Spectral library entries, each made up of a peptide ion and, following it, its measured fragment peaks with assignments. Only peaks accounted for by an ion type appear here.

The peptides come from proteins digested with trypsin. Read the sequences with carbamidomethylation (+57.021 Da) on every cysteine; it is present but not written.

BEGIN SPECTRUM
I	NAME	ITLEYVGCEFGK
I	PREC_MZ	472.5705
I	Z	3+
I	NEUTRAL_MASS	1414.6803
mass      Relative  annotation
147.118   190       y1
187.151   948       a2
197.135   409       b2-H2O
204.141   708       y2
215.146   809       b2
310.217   518       b3-H2O
326.178   162       internal TLE-H2O
328.228   118       b3
344.184   529       internal TLE
347.109   315       internal GCE
351.207   708       y3
406.201   200       internal LEY
439.251   127       b4-H2O
457.264   164       b4
462.230   292       y4-H2O
480.239   341       y4
602.326   125       b5-H2O
640.273   327       y5
697.284   999       y6
END SPECTRUM
Chance of being right: 99%

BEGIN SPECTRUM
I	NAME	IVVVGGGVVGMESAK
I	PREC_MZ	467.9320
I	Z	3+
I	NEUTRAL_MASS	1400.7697
mass      Relative  annotation
185.170   999       a2
213.163   999       b2
305.188   692       y3
312.235   749       b3
554.361   283       a7
565.265   500       y5
582.351   250       b7
622.266   877       y6
721.354   408       y7
820.440   283       y8
991.452   377       y11
END SPECTRUM
Chance of being right: 99%

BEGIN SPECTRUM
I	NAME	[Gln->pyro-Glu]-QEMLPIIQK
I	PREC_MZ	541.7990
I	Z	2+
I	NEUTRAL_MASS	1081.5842
mass      Relative  annotation
130.091   323       y1-NH3
241.089   377       b2
258.145   827       y2-NH3
275.175   323       y2
372.126   431       b3
388.256   999       y3
452.294   352       internal PIIQ
484.301   122       y4-NH3
485.215   161       b4
598.395   602       y5
695.339   108       b6
711.477   176       y6
END SPECTRUM
Chance of being right: 99%